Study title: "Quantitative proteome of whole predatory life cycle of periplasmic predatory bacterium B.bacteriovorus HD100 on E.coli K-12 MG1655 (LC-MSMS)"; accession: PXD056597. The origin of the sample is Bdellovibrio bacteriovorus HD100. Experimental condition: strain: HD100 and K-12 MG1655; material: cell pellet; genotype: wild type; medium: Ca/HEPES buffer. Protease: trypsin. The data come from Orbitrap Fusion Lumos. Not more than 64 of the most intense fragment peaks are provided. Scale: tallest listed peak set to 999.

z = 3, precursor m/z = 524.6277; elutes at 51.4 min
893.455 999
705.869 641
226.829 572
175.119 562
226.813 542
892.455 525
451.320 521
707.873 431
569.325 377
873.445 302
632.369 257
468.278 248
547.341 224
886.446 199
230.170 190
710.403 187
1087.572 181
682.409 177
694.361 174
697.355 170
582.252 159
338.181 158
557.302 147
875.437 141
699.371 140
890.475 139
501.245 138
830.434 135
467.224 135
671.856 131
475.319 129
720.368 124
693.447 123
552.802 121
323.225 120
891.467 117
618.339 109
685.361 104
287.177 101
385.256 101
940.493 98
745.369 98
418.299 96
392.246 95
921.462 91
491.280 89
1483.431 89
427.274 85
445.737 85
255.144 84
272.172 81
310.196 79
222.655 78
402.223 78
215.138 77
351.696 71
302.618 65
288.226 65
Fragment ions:
y1 +R	175.12
y3^2 +LR	222.66
y4^2 +E	287.18
y5^2 +E	351.70
y6^2 +T	402.22
y7 +S	890.48
y7^2	445.74
y9^2 +TL	552.80
b1 +[TMTpro]-Y	468.28
b2 +T	569.33
b3 +L	682.41
b9^2	699.37
y3-NH3	427.27
y5-NH3	685.36
y7-NH3	873.45
y9-NH3	1087.57
Suggested sequence: [TMTpro]-YTLSTEELRR [very high, 99%]
Formula: C62[13C]7H115N17[15N]2O22 | Precursor error: -1.7 ppm | Intensity explained: 25% | Bonds covered: 8 of 9 | Measured neutral mass: 1570.861 Da